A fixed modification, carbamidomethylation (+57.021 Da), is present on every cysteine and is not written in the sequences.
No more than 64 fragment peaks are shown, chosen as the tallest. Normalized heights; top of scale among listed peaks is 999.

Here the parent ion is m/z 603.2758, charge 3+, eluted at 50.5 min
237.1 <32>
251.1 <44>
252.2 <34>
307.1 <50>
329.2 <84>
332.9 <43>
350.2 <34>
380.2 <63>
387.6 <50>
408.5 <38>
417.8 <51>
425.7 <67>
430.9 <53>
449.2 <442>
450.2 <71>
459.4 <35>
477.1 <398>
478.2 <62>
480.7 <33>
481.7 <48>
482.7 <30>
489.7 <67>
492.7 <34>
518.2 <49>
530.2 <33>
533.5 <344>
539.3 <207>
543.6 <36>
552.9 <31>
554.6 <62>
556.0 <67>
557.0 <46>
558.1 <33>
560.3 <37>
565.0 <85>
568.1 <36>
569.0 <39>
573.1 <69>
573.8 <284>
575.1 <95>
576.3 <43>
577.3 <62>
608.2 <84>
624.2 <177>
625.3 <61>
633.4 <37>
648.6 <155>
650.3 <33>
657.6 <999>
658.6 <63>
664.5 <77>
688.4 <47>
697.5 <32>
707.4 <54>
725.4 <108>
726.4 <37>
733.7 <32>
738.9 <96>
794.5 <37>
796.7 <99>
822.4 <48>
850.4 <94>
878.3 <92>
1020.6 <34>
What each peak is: y5 = 664.5, y7 = 850.4, y8^2 = 489.7, y9^2 = 533.5, y11^2 = 657.6, y12^2 = 738.9, y13^2 = 796.7, y10-H2O^2 = 575.1, y11-H2O^2 = 648.6, b4-H2O = 477.1, b5-H2O = 624.2, b6-H2O = 725.4, b4-H2O 13C = 478.2, b5-H2O 13C = 625.3, b6-H2O 13C = 726.4
Best candidate: ESDYFTSQGEFRVDK 0.99
Modified residues: none; Chemical formula: C79H114N20O29; Bond coverage: 7 of 14

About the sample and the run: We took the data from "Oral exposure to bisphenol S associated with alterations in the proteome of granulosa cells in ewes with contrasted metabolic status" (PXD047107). The material is from Ovis aries. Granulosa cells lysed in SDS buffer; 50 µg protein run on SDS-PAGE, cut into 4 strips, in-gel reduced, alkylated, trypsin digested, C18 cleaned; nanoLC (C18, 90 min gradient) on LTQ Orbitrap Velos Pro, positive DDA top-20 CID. Recorded for this sample: strain: Ile-de-France; material: granulosa cells from preovulatory follicles; fraction: gel band 1. Proteolysis: trypsin. Data acquired on LTQ Orbitrap Velos. MS2 resolution: low (0.5 m/z tolerance).